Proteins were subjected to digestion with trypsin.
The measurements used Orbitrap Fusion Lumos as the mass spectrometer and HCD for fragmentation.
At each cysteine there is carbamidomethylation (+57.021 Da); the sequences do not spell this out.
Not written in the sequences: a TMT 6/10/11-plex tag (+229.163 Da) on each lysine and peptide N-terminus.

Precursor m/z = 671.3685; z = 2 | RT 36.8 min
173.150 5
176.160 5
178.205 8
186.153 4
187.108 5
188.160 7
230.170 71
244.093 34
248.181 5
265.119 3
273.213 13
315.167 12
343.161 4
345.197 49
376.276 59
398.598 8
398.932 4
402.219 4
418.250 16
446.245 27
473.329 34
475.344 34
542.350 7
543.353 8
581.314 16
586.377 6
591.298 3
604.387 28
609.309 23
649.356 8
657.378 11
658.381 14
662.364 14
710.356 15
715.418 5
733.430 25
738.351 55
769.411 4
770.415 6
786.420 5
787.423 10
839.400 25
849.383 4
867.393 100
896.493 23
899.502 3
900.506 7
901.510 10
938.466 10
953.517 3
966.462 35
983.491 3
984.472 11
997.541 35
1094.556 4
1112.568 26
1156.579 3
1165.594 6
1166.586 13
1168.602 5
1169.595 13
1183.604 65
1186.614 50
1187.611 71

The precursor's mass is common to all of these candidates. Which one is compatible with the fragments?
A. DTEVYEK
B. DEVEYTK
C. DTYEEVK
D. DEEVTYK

The answer is DTYEEVK, option C.

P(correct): 99%
Peak annotations: 376.276 [y1 +K], 475.344 [y2 +V], 604.387 [y3 +E], 733.430 [y4 +E], 896.493 [y5 +Y], 997.541 [y6 +T], 345.197 [b1 +D], 446.245 [b2 +T], 609.309 [b3 +Y], 738.351 [b4 +E], 867.393 [b5 +E], 966.462 [b6 +V], 586.377 [y3-H2O], 715.418 [y4-H2O], 591.298 [b3-H2O], 849.383 [b5-H2O], 418.250 [a2], 581.314 [a3], 710.356 [a4], 839.400 [a5], 938.466 [a6], 662.364 [p-H2O++], 265.119 [internal TY], 230.170 [intact tag]